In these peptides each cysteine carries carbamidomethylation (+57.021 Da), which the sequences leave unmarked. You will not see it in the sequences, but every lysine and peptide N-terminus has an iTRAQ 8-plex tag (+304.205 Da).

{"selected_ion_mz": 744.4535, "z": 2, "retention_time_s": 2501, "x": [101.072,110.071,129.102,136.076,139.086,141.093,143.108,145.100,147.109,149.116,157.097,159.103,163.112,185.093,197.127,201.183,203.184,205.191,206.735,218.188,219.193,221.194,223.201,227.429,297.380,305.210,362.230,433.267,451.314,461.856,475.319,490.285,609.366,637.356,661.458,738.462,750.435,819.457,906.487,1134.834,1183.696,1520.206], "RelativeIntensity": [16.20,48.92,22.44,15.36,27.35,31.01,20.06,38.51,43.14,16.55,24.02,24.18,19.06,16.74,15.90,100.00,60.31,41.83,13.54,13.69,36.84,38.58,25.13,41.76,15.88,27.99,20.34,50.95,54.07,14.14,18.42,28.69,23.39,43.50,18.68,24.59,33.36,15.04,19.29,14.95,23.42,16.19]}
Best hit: QGFISSLK [95%]
Modified residues: only the fixed ones
Formula: C54[13C]14H114N16[15N]2O18
Monoisotopic mass: 1486.8969 Da
Explained intensity: 28%
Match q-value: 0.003
Precursor neutral mass: 1486.892 Da
Annotation: 451.31 (y1), 738.46 (y4), 433.27 (b1), 490.29 (b2), 637.36 (b3), 750.44 (b4), 819.46 (b5-H2O), 906.49 (b6-H2O), 609.37 (a3), 101.07 (imm. Q), 305.21 (whole tag)

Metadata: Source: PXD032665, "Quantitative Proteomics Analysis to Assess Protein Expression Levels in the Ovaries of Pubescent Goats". The sample was prepared from Capra hircus. Sample conditions: strain: Anhui white goat; material: ovary; itraq mix: prepubertal and pubertal ovaries. Proteins were subjected to digestion with trypsin. What were the spectra measured on? Q Exactive HF.